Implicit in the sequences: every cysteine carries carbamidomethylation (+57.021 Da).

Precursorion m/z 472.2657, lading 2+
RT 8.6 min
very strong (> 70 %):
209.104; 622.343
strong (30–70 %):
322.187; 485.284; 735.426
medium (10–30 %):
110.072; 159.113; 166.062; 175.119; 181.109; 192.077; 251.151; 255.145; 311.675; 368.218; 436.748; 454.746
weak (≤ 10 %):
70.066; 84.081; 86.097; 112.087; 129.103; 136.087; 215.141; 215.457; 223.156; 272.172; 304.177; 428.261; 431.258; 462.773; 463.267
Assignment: AHLHGGVPR
Confidence: almost certain
Mods: none
Calculated mass: 942.5148 Da
Matched intensity: 81%
Cleavages seen: 7 of 8
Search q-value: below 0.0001
Protein match: site-specific DNA-methyltransferase (adenine-specific) (FRAAL4992, Q0RFV7)
Species: Frankia alni
Stretches of unproven order: G6-V7
Fragment ions: {"175.119": "y1", "272.172": "y2", "428.261": "y4", "485.284": "y5", "622.343": "y6", "311.675": "y6^2", "735.426": "y7", "368.218": "y7^2", "436.748": "y8^2", "209.104": "b2", "322.187": "b3", "255.145": "y2-NH3", "304.177": "b3-H2O", "181.109": "a2", "223.156": "HL-CO internal", "251.151": "HL internal", "70.066": "imm. P", "86.097": "imm. L/I", "110.072": "imm. H", "112.087": "imm. R-NH3"}

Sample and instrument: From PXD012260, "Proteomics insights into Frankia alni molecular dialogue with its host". Material from Frankia alni ACN14a was analysed. Sample details: strain: ACN14a. The protease used was trypsin. The experiment used Q Exactive as its mass spectrometer.